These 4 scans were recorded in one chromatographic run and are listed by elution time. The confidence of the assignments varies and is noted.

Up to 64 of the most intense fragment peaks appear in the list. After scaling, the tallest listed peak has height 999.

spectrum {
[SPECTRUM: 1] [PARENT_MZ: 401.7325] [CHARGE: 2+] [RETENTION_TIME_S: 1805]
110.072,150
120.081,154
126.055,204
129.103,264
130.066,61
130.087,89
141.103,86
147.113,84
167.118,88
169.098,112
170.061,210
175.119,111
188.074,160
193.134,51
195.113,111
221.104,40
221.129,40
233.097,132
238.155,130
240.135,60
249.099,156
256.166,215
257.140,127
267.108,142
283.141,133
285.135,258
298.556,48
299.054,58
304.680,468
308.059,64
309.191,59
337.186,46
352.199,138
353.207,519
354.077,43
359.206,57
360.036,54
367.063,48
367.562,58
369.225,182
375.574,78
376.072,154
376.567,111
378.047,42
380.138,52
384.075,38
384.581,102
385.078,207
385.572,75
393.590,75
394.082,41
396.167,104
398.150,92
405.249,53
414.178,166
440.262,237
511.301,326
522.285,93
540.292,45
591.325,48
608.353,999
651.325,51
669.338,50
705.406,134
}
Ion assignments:
a2	167.118
y1	175.119
b2	195.113
internal PAA	240.135
y6^2	304.680
internal PPAA	337.186
y3-NH3	352.199
y7^2	353.207
y3	369.225
y4	440.262
y5	511.301
y6-NH3	591.325
y6	608.353
y7	705.406
Best candidate: PPPAAPPR [secure]
Calculated mass: 801.4497 Da; Precursor neutral mass: 801.450 Da; Order taken from the database: none

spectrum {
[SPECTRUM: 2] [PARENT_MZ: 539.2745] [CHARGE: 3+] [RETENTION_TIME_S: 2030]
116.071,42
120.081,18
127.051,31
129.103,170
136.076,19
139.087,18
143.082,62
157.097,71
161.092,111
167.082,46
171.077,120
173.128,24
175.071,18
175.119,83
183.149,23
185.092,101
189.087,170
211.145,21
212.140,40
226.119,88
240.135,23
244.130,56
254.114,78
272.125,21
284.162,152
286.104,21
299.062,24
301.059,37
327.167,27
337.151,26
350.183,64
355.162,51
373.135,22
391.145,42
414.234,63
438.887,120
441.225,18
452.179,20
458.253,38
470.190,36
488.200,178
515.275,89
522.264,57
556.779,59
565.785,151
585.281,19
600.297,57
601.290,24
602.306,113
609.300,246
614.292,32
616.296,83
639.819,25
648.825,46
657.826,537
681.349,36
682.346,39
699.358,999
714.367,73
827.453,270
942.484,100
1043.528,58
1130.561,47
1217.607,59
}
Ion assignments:
internal PS-CO	157.097
a2	161.092
internal PS-H2O	167.082
b2-H2O	171.077
internal SS	175.071
y1	175.119
internal LP-CO	183.149
internal PS	185.092
b2	189.087
internal LP	211.145
internal DK	244.130
internal PSS-H2O	254.114
internal PSS	272.125
b3-H2O	284.162
y6^2	350.183
internal SSTD	391.145
y7^2	414.234
y12^3	438.887
y3-NH3	441.225
y3	458.253
internal PSSTD	488.200
y4	515.275
y9^2	522.264
y10-H2O^2	556.779
y10^2	565.785
y5-NH3	585.281
y11-H2O^2	600.297
y5	602.306
y11^2	609.300
internal PSSTDK	616.296
y12-H2O^2	648.825
y12^2	657.826
y6-H2O	681.349
y6	699.358
y13^2	714.367
y7	827.453
y8	942.484
y9	1043.528
y10	1130.561
Best candidate: TSLPSSTDKPSGPWR [secure]
Calculated mass: 1614.8002 Da; Precursor neutral mass: 1614.802 Da; Order taken from the database: T1-S2, P13-W14

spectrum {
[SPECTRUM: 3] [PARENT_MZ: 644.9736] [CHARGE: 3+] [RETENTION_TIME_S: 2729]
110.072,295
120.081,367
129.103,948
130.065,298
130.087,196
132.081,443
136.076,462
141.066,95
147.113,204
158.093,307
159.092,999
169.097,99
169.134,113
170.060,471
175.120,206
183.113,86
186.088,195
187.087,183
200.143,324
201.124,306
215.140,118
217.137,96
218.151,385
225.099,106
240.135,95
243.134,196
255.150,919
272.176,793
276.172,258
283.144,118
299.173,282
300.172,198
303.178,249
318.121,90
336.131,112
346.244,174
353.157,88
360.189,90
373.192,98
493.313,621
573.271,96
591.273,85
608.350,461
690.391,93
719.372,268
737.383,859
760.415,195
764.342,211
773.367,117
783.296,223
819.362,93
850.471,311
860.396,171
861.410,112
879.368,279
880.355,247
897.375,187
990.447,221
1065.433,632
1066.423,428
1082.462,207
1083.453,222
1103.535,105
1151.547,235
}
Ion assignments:
immonium H	110.072
immonium F	120.081
y1-H2O	129.103
y1-NH3	130.087
y1	147.113
immonium W	159.092
y2-NH3	201.124
internal LE-CO	215.140
y2	218.151
internal SH	225.099
internal LE	243.134
a2	272.176
internal FK	276.172
b2	300.172
y3	346.244
y6-H2O^2	360.189
y4	493.313
y6-H2O	719.372
y6	737.383
b6-H2O	764.342
y7	850.471
b7-H2O	879.368
b7-NH3	880.355
b7	897.375
b9-H2O	1065.433
b9-NH3	1066.423
y10	1151.547
Best candidate: WLESHQ[Deamidated]DADIEDFKAK [favoured]; or WLESHQDADIEDFKAK selected as M+1 [outside chance]
Deamidation and a 13C precursor both add about 1 Da.
Precursor neutral mass: 1931.899 Da

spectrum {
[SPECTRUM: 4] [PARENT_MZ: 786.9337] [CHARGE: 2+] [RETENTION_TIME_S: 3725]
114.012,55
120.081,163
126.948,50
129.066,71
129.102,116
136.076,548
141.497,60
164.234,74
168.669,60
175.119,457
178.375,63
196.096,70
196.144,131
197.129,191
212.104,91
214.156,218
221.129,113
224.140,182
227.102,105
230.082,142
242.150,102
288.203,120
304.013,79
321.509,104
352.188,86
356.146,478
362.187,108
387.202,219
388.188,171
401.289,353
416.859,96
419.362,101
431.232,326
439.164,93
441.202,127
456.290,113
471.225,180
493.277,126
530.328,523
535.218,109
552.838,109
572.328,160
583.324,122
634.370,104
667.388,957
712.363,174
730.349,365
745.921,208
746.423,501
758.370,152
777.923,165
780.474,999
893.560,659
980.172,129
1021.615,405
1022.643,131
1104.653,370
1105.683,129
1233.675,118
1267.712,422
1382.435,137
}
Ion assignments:
immonium Y	136.076
y1	175.119
a2	214.156
b2-H2O	224.140
b2	242.150
y2	288.203
b3-H2O	387.202
b3-NH3	388.188
y3	401.289
internal YM[Oxidation]Q	439.164
internal LLHE	493.277
y4	530.328
b4-NH3	535.218
y5	667.388
p-H2O^2	777.923
y6	780.474
y7	893.560
y8	1021.615
y9-CH4SO	1104.653
y10-CH4SO	1267.712
Best candidate: QLYM[Oxidation]QLLHEIIR [secure]
Calculated mass: 1571.8494 Da; Precursor neutral mass: 1571.853 Da; Order taken from the database: Q1-L2, Y3-M4

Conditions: The analysed material came from Homo sapiens. Note that fragmentation was by HCD.